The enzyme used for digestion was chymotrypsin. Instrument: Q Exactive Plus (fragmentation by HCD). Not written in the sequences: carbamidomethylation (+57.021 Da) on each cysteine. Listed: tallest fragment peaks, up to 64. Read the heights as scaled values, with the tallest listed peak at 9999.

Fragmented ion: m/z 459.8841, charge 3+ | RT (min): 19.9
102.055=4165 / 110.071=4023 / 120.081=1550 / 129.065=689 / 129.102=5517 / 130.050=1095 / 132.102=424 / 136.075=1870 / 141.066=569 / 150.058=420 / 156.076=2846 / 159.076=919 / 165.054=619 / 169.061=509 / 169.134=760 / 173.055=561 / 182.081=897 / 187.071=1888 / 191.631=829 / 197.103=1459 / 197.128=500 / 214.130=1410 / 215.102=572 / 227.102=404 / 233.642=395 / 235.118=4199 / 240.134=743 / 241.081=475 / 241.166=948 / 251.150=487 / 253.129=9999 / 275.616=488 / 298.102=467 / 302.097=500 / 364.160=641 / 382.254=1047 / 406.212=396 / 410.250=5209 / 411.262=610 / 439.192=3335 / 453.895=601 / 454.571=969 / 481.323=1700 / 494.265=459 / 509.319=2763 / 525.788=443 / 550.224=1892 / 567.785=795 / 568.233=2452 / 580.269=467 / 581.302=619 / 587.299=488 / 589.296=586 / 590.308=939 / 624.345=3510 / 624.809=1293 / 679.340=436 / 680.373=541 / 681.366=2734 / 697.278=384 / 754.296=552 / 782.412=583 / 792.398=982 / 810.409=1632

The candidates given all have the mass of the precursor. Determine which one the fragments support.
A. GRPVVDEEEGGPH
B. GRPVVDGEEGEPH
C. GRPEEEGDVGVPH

GRPVVDGEEGEPH, option B. Count of matched b and y ions: 7 for A, 12 for B and 3 for C.

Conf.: firm, 99%
Explained peaks:
m/z 102.055: immonium E
m/z 110.071: immonium H
m/z 156.076: y1
m/z 159.076: internal GE-CO
m/z 169.061: internal GE-H2O
m/z 169.134: internal PV-CO
m/z 173.055: internal DG
m/z 187.071: internal GE
m/z 197.103: b2-NH3
m/z 197.128: internal PV
m/z 214.130: b2
m/z 215.102: internal VD
m/z 227.102: internal EP
m/z 235.118: y2-H2O
m/z 253.129: y2
m/z 275.616: y5-H2O²⁺
m/z 302.097: internal DGE
m/z 364.160: y3-H2O
m/z 382.254: a4
m/z 410.250: b4
m/z 439.192: y4
m/z 481.323: a5
m/z 509.319: b5
m/z 550.224: y5-H2O
m/z 568.233: y5
m/z 624.345: b6
m/z 681.366: b7
m/z 697.278: y6
m/z 754.296: y7
m/z 782.412: a8
m/z 792.398: b8-H2O
m/z 810.409: b8